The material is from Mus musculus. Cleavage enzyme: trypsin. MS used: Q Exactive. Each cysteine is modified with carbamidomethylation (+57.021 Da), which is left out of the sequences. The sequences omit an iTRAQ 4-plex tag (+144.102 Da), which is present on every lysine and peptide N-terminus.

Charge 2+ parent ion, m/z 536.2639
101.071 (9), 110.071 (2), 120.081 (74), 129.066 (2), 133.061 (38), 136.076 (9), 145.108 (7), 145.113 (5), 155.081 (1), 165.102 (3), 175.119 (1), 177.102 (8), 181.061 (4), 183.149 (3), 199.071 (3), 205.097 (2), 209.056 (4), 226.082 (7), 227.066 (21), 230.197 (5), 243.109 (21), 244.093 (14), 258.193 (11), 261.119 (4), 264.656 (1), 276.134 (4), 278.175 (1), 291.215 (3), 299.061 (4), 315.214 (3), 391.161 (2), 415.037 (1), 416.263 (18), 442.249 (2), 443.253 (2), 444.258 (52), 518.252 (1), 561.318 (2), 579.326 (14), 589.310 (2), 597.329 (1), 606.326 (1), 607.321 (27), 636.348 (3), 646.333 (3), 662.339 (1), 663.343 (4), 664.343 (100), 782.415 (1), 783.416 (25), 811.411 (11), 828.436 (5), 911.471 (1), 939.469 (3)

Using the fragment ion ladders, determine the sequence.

The precursor sits at m/z 536.2639 with charge 2+, so the neutral mass is 1070.513 Da.

b-ion series, N-terminus onward, starting at 1.007 (a proton):
b1 258.193: +257.186 = L/I with the terminal +144.10
b2 315.214: +57.021 = G
b3 444.258: +129.044 = E
b4 607.321: +163.063 = Y
b5 664.343: +57.022 = G
b6 811.411: +147.068 = F
b7 939.469: +128.058 = Q
(MH+ - H2O) less the final b ion: 114.04 = N

The peptide LGEYGFQN is the match, with a theoretical mass of 1070.515 Da. Note that the steps do not separate L from I.

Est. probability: 99%
Matched peaks:
ion	m/z
y1	133.06
y2	261.12
b1	258.19
b2	315.21
b3	444.26
b4	607.32
b5	664.34
b6	811.41
b7	939.47
y2-H2O	243.11
y2-NH3	244.09
y3-NH3	391.16
b4-H2O	589.31
b5-H2O	646.33
a1	230.20
a3	416.26
a4	579.33
a5	636.35
a6	783.42
a7	911.47
int GF-CO	177.10
int GF	205.10
int FQ	276.13
Imm-Q	101.07
Imm-F	120.08
Imm-Y	136.08
cleaved tag	145.11